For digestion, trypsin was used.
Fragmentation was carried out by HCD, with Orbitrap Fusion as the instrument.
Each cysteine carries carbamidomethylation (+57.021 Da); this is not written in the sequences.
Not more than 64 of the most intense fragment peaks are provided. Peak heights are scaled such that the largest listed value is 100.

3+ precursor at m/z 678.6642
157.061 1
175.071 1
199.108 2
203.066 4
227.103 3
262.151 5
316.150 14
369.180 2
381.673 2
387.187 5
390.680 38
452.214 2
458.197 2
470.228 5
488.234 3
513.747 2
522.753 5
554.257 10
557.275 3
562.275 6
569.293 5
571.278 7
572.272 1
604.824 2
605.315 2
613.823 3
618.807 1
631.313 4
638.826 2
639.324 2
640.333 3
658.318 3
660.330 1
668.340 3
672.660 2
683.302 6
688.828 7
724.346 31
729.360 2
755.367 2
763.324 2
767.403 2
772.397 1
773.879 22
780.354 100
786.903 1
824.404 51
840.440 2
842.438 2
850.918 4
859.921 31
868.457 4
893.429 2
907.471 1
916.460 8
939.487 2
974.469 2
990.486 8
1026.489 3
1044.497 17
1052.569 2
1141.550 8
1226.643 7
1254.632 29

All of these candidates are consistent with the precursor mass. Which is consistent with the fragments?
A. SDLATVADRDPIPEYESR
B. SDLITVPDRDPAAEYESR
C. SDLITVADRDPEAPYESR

Pick A, SDLATVADRDPIPEYESR.

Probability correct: 99%
Peak annotations: a2 at 175.071 | PE-CO internal at 199.108 | b2 at 203.066 | PE internal at 227.103 | y2 at 262.151 | b3 at 316.150 | b4-H2O at 369.180 | y6-H2O²⁺ at 381.673 | b4 at 387.187 | y6²⁺ at 390.680 | ADRD internal at 458.197 | b5-H2O at 470.228 | b5 at 488.234 | b10-H2O²⁺ at 513.747 | b10²⁺ at 522.753 | y4 at 554.257 | b11-H2O²⁺ at 562.275 | b6-H2O at 569.293 | b11²⁺ at 571.278 | y10²⁺ at 631.313 | b7-H2O at 640.333 | prec-H2O³⁺ at 672.660 | y5 at 683.302 | y11²⁺ at 688.828 | y12²⁺ at 724.346 | y6-NH3 at 763.324 | y13²⁺ at 773.879 | y6 at 780.354 | y14²⁺ at 824.404 | y15-H2O²⁺ at 850.918 | y15²⁺ at 859.921 | y7 at 893.429 | y16²⁺ at 916.460 | y8 at 990.486 | b10-H2O at 1026.489 | b10 at 1044.497 | b11 at 1141.550 | a12 at 1226.643 | b12 at 1254.632